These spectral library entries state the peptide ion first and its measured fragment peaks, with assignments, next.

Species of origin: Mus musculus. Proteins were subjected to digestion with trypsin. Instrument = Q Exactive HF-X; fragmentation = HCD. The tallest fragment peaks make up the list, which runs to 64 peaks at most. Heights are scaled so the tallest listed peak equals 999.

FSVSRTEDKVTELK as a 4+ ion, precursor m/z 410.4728
120.0808[999] = immonium F, 127.0864[38]
129.1022[312] = y1-H2O, 130.0861[111] = y1-NH3
136.0753[94], 147.1125[144] = y1
148.0959[27], 155.0813[42]
159.1125[356] = SV-CO internal, 159.1360[39]
161.0920[52], 162.0909[56]
175.1183[72], 187.1064[53] = SV internal
187.1437[28], 201.1226[32] = VT internal
203.1037[29] = TE-CO internal, 207.1121[96] = a2
217.5401[131], 226.1189[27]
231.0968[67] = TE internal, 235.1078[31] = b2
260.1959[166] = y2, 292.0383[37]
312.1543[25], 369.1234[63]
402.2225[88], 405.2185[45]
416.7408[30] = y7(2+), 417.2409[59]
435.8978[28] = y11(3+), 440.9100[37]
466.7513[44], 468.9251[38] = y12(3+)
483.2859[37], 490.2858[173] = y4
492.2932[33], 492.7563[44]
497.9361[65] = y13(3+), 514.2711[69]
550.7922[27], 551.7876[58]
573.2971[45], 579.3260[39]
580.3062[65], 589.2584[46]
589.3531[77] = y5, 592.3487[34]
632.3328[25], 644.3442[29] = y11-H2O(2+)
644.8311[30] = y11-NH3(2+), 652.3420[26]
653.3531[204] = y11(2+), 660.3289[47]
688.3232[45], 700.5153[27]
707.3734[25], 717.3417[67]
718.3352[26], 775.3542[120]
816.4221[36], 868.5172[42]
886.5156[39], 903.4540[35]
Certainty: 99%